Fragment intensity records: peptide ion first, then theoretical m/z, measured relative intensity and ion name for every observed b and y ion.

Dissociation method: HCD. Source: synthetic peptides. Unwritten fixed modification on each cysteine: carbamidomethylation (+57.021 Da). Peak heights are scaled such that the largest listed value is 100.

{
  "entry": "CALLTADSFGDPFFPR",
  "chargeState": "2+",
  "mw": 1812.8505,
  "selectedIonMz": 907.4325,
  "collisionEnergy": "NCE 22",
  "data": [[232.075, 11, "b2"], [272.172, 61, "y2"], [345.159, 67, "b3"], [419.240, 30, "y3"], [458.243, 37, "b4"], [559.291, 30, "b5"], [663.361, 100, "y5"], [745.355, 10, "b7"], [835.410, 47, "y7"], [979.455, 11, "b9"], [982.478, 44, "y8"], [1069.510, 30, "y9"], [1151.504, 41, "b11"], [1184.537, 58, "y10"], [1255.574, 51, "y11"], [1356.622, 94, "y12"], [1469.706, 32, "y13"], [1542.693, 31, "b14"]]
}

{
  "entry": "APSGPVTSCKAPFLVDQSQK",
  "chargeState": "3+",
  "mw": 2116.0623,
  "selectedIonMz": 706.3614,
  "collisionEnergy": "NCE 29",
  "data": [[147.113, 12, "y1"], [169.097, 22, "b2"], [256.129, 12, "b3"], [275.171, 3, "y2"], [313.151, 12, "b4"], [362.203, 8, "y3"], [490.262, 21, "y4"], [493.242, 16, "b10++"], [509.272, 11, "b6"], [528.761, 24, "b11++"], [531.285, 54, "y9++"], [566.803, 8, "y10++"], [577.287, 5, "b12++"], [605.289, 29, "y5"], [610.320, 7, "b7"], [630.851, 4, "y11++"], [650.821, 5, "b13++"], [697.352, 11, "b8"], [704.357, 36, "y6"], [707.363, 5, "b14++"], [710.866, 6, "y12++"], [754.382, 9, "y13++"], [756.898, 4, "b15++"], [804.906, 18, "y14++"], [814.411, 9, "b16++"], [817.441, 34, "y7"], [854.440, 8, "y15++"], [857.382, 9, "b9"], [902.967, 32, "y16++"], [931.477, 32, "y17++"], [964.510, 19, "y8"], [974.993, 71, "y18++"], [985.477, 18, "b10"], [1023.520, 9, "y19++"], [1056.514, 23, "b11"], [1061.563, 100, "y9"], [1132.600, 19, "y10"], [1260.695, 3, "y11"]]
}

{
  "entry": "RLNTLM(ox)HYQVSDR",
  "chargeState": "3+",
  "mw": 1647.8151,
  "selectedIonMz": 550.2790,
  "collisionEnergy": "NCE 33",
  "data": [[175.119, 45, "y1"], [290.146, 3, "y2"], [299.687, 7, "b5++"], [373.205, 7, "b6++"], [377.178, 20, "y3"], [384.188, 4, "y6++"], [384.235, 5, "b3"], [441.734, 32, "b7++"], [452.717, 31, "y7++"], [476.246, 49, "y4"], [485.283, 36, "b4"], [523.266, 43, "b8++"], [526.235, 5, "y8++"], [587.295, 37, "b9++"], [598.367, 45, "b5"], [604.305, 98, "y5"], [636.830, 4, "b10++"], [737.859, 5, "b12++"], [745.403, 48, "b6"], [767.368, 100, "y6"], [882.461, 14, "b7"], [904.427, 29, "y7"], [1051.463, 2, "y8"]]
}

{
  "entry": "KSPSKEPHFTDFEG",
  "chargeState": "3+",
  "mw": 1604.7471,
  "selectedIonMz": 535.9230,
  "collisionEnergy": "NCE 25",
  "data": [[205.082, 4, "y2"], [216.134, 4, "b2"], [446.238, 2, "b8++"], [519.772, 2, "b9++"], [570.296, 2, "b10++"], [627.809, 46, "b11++"], [657.357, 1, "b6"], [695.817, 2, "y12++"], [701.344, 100, "b12++"], [739.333, 3, "y13++"], [765.865, 21, "b13++"]]
}

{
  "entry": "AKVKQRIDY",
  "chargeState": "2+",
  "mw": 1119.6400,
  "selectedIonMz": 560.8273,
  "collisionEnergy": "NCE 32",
  "data": [[182.081, 16, "y1"], [200.139, 61, "b2"], [297.108, 9, "y2"], [299.208, 28, "b3"], [356.235, 7, "b6++"], [411.727, 9, "y6++"], [412.777, 13, "b7++"], [427.303, 4, "b4"], [461.261, 23, "y7++"], [470.290, 59, "b8++"], [525.309, 32, "y8++"], [566.293, 14, "y4"], [694.352, 43, "y5"], [711.462, 3, "b6"], [822.447, 85, "y6"], [921.515, 100, "y7"]]
}

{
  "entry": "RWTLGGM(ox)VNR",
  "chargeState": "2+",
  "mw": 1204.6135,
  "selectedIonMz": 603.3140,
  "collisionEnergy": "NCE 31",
  "data": [[175.119, 100, "y1"], [289.162, 5, "y2"], [343.188, 16, "b2"], [388.230, 8, "y3"], [409.703, 13, "b7++"], [444.235, 9, "b3"], [557.319, 33, "b4"], [614.341, 7, "b5"], [649.309, 6, "y6"], [671.362, 23, "b6"], [762.393, 8, "y7"], [818.398, 27, "b7"], [863.440, 22, "y8"], [917.466, 20, "b8"], [1031.509, 30, "b9"], [1049.520, 46, "y9"]]
}